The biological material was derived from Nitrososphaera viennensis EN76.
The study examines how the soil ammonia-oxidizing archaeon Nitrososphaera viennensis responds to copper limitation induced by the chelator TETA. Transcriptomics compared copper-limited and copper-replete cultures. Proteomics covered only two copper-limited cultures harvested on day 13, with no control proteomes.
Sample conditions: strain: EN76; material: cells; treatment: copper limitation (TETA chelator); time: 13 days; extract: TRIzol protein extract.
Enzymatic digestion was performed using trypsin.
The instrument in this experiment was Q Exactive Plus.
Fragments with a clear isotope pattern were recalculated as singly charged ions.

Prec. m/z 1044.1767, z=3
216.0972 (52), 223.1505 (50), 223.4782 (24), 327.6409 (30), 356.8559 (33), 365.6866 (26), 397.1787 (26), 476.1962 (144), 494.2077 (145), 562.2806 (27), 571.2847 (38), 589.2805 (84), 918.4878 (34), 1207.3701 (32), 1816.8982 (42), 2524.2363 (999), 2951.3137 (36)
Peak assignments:
216.0972,b3
476.1962,b5-H2O
494.2077,b5
571.2847,y4
589.2805,b6-H2O
2524.2363,y21
Ranking:
  GGTMFIPSFSVERAQEIAC[+57.0215]VLEHYNFK (about even, 60%)